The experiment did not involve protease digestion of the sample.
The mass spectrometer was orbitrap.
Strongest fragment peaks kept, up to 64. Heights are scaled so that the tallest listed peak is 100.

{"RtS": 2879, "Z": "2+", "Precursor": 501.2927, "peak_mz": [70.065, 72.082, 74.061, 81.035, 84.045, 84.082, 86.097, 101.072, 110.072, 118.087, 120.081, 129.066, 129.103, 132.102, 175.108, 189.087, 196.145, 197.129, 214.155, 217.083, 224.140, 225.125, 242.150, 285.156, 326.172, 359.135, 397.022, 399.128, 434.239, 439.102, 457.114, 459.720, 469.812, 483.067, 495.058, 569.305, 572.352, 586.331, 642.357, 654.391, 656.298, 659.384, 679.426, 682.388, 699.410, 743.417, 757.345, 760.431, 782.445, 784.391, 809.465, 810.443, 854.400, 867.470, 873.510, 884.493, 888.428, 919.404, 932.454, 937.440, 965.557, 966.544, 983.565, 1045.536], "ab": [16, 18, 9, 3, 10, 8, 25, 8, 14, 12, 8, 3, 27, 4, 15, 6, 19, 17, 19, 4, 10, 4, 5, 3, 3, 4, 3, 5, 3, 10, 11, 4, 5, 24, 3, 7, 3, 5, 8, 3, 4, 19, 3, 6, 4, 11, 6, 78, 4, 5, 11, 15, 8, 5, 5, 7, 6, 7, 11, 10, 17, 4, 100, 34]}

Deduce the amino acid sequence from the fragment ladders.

For the precursor at m/z 501.2927 in charge state 2+, the neutral mass is 1000.571 Da.

y series, reading in from the C-terminus, initial value water plus a proton (19.018):
y1 118.087: +99.069 = V
y2 175.108: +57.021 = G
y 572.352: +397.244 = a gap, left open
y 659.384: +87.032 = S
y 760.431: +101.047 = T
y 873.510: +113.079 = L/I
Going from the last y ion to the whole peptide (MH+): 128.07 = Q

b ions, from the N-terminus, starting at a proton (1.007):
b2 242.150: +241.143 = a gap that fits L/I + Q (order open)
b 586.331: +344.181 = a gap, left open
b 699.410: +113.079 = L/I
b 884.493: +185.083 = a gap that fits A + N, or G + Q (order open)
The whole peptide (MH+ - H2O) lies 99.07 above the last b ion, matching V

Joining the ladders at b 586.331 and y 572.352: 156.10 = R
Joining the ladders at b 699.410 and y 175.108: 128.07 = Q

The matched peptide reads QLTSRLQGV and has a calculated mass of 1000.567 Da. The steps do not tell L from I, so the letters chosen there are not shown by the ladders.

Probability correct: 0.99
Identified fragments: y1 = 118.087 | y2 = 175.108 | y5 = 572.352 | y6 = 659.384 | y7 = 760.431 | y8 = 873.510 | b2 = 242.150 | b5 = 586.331 | b6 = 699.410 | b8 = 884.493 | y6-17 = 642.357 | b2-18 = 224.140 | b2-17 = 225.125 | b3-17 = 326.172 | b5-17 = 569.305 | b5-17^2 = 285.156 | b6-17 = 682.388 | b7-18 = 809.465 | b7-17 = 810.443 | b8-17 = 867.470 | b8-17^2 = 434.239 | a1 = 101.072 | a2 = 214.155 | int TS = 189.087 | Imm-V = 72.082 | Imm-T = 74.061 | Imm-Q-17 = 84.045 | Imm-L/I = 86.097